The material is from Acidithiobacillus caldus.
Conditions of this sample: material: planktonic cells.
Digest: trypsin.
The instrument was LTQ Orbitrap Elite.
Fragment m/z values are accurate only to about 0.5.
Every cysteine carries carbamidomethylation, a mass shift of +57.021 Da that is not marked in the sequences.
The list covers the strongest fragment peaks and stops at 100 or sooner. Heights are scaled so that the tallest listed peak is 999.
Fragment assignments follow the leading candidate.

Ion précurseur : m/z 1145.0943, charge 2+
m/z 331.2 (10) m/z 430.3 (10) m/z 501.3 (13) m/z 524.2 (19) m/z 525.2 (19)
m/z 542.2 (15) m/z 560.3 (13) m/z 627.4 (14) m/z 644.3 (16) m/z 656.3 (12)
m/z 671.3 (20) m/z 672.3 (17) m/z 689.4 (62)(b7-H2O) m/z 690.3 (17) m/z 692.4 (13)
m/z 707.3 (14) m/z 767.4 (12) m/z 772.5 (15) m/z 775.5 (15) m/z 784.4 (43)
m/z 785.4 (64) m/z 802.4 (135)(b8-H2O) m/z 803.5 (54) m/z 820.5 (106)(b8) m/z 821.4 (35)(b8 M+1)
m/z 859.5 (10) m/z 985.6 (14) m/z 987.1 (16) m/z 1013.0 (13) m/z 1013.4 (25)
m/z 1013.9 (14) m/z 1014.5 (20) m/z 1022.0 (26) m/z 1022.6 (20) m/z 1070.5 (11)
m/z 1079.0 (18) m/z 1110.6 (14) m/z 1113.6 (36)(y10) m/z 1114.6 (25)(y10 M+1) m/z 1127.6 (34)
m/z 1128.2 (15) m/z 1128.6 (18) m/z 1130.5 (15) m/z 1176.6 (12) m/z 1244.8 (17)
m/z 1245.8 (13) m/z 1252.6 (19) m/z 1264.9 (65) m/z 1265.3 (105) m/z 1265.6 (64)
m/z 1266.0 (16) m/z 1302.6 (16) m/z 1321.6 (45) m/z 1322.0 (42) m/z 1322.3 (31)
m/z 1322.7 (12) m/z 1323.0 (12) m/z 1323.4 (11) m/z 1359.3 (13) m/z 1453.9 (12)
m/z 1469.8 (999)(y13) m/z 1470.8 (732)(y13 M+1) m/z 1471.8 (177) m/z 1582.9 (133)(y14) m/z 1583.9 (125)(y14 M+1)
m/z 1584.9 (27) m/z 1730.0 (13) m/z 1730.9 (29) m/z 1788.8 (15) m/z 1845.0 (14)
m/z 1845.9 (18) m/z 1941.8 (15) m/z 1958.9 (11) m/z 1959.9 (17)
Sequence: SAGTQDFLPQMQEELLAVIAK (0.99)
Mods: none; Error: +0.8 ppm; Intensity explained: 61%; Bonds covered: 3 of 20; Protein: Cell division topological specificity factor (minE, A0A1E7YJ20); Protein positions: 31-51; Species: Acidithiobacillus caldus; Precursor neutral mass: 2288.174 Da; Residues the ladder does not order: S1-F7, P9-M11, Q12-K21